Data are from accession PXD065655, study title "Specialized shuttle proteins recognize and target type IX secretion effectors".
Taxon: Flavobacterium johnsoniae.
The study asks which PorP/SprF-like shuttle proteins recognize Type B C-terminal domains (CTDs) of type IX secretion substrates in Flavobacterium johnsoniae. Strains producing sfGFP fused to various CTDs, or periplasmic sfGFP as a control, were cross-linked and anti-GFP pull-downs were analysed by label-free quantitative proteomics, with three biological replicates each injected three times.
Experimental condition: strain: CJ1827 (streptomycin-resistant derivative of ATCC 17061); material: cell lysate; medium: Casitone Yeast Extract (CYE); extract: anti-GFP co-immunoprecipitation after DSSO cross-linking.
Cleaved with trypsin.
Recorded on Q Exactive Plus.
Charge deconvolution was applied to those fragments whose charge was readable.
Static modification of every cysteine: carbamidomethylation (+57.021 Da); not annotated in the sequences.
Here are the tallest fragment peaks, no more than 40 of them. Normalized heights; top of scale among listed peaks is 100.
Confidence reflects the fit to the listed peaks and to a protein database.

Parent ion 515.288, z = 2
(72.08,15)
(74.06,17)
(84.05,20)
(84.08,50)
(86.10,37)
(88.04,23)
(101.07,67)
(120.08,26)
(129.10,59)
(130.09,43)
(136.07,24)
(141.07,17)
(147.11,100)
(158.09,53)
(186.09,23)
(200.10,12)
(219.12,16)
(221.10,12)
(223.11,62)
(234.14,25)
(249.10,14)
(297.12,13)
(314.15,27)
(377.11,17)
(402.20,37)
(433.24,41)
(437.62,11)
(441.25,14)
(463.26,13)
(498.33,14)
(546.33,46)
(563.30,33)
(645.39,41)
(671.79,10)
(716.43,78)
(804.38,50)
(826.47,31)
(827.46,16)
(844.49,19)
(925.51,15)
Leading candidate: NAQAVLAQSK 99%
PTMs: none
Molecular formula: C43H76N14O15
Calculated monoisotopic mass: 1028.5615 Da
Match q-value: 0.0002
Order taken from the database: N1-A2, A7-Q8
Peak identities: 147.11 y1 | 234.14 y2 | 433.24 y4 | 546.33 y5 | 645.39 y6 | 716.43 y7 | 844.49 y8 | 186.09 b2 | 314.15 b3 | 129.10 y1-H2O | 130.09 y1-NH3 | 826.47 y8-H2O | 827.46 y8-NH3 | 297.12 b3-NH3 | 158.09 a2 | 200.10 internal-AQ | 72.08 Imm-V | 84.05 Imm-Q-NH3 | 84.08 Imm-K-NH3 | 86.10 Imm-L/I | 101.07 Imm-Q